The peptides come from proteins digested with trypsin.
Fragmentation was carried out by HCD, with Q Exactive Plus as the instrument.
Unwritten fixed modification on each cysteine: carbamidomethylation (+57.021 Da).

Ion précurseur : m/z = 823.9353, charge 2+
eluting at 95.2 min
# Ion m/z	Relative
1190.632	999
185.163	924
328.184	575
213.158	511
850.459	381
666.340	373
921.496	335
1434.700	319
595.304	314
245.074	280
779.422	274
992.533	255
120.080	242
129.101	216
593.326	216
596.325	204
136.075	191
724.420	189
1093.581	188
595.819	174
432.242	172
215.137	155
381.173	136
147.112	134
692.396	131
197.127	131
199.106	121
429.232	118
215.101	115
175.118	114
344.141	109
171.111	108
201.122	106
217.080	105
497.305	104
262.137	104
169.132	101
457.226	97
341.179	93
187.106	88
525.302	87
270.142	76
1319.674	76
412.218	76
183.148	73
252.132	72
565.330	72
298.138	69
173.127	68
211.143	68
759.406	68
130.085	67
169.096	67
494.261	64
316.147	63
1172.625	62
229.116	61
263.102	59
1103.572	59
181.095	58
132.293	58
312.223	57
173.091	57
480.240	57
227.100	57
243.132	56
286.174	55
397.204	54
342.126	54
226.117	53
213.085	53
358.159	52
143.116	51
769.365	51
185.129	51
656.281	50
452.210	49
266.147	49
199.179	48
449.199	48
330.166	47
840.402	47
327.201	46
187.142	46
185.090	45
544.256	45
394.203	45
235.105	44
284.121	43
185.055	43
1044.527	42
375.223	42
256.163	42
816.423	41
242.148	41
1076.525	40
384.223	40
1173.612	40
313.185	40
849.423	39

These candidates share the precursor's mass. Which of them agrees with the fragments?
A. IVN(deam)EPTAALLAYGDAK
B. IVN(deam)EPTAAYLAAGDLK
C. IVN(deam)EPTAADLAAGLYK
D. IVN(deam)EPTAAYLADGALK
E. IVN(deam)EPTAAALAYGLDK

Choice E (IVN(deam)EPTAAALAYGLDK). Series b and y, matched ions: 12 for A, 14 for B, 12 for C, 12 for D and 18 for E.

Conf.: near certain, 99%
Assignments:
y1 +K: 147.112
y2 +D: 262.137
y3 +L: 375.223
y4 +G: 432.242
y5 +Y: 595.304
y6 +A: 666.340
y7 +L: 779.422
y8 +A: 850.459
y9 +A: 921.496
y10 +A: 992.533
y11 +T: 1093.581
y12 +P: 1190.632
y12^2+: 595.819
y13 +E: 1319.674
y14 +N(deam): 1434.700
b2 +IV: 213.158
b3 +N(deam): 328.184
b4 +E: 457.226
y1-H2O: 129.101
y1-NH3: 130.085
y12-H2O: 1172.625
y12-NH3: 1173.612
a2: 185.163
a4: 429.232
GL-CO internal: 143.116
GL internal: 171.111
TA internal: 173.091
PT-H2O internal: 181.095
AL internal: 185.129
VN(deam)-CO internal: 187.106
PT internal: 199.106
LD-CO internal: 201.122
VN(deam) internal: 215.101
N(deam)E-CO internal: 217.080
EP internal: 227.100
LD internal: 229.116
AY internal: 235.105
N(deam)E internal: 245.074
PTA-H2O internal: 252.132
AAL internal: 256.163
PTA internal: 270.142
AAAL internal: 327.201
PTAA internal: 341.179
N(deam)EP internal: 342.126
VN(deam)E internal: 344.141
PTAAA internal: 412.218
YGLD internal: 449.199
PTAAAL internal: 525.302
Y immonium: 136.075
y12^2+ 13C: 596.325